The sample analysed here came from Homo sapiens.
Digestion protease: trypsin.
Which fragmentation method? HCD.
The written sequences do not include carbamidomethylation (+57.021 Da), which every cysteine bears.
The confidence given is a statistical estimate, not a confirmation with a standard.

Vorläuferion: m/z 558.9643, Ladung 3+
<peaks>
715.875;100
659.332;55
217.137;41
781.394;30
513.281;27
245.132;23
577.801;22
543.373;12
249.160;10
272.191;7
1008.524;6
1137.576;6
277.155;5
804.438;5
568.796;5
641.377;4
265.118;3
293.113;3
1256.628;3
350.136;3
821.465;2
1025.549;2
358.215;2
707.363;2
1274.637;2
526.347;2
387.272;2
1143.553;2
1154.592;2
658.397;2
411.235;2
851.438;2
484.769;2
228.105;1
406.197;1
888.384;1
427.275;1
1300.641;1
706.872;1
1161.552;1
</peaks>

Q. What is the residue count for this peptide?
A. It has 13 residues.

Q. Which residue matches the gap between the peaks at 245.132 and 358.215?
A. The match is leucine or isoleucine (L/I): gap 113.083, residue mass 113.084.

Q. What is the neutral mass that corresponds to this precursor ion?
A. By the relation M = (m/z − 1.00728) × 3, M is 1673.871 Da.

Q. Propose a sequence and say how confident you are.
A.
1. LMLYEGFYDVLRR [99%]

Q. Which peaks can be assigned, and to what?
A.
y11²⁺	715.875
y10²⁺	659.332
a2	217.137
y12²⁺	781.394
y8²⁺	513.281
b2	245.132
y9²⁺	577.801
y4	543.373
internal-LY-CO	249.160
y4²⁺	272.191
y8-NH3	1008.524
y9-NH3	1137.576
internal-LY	277.155
y6-NH3	804.438
y9-H2O²⁺	568.796
y5-NH3	641.377
internal-YE-CO	265.118
internal-YE	293.113
internal-YEG	350.136
y6	821.465
y8	1025.549
b3	358.215
y11-NH3²⁺	707.363
y4-NH3	526.347
y9	1154.592
y5	658.397
y6²⁺	411.235
y7²⁺	484.769
internal-LYE	406.197
y3-NH3	427.275
y10-NH3	1300.641
y11-H2O²⁺	706.872

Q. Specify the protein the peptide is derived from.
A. Fanconi anemia group I protein (FANCI, Q9NVI1), residues 603 to 615.

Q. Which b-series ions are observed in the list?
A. b2 and b3.

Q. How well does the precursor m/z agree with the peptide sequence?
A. Error +6.6 ppm vs. calculated m/z 558.9606.

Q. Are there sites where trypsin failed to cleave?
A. 1 (after R12).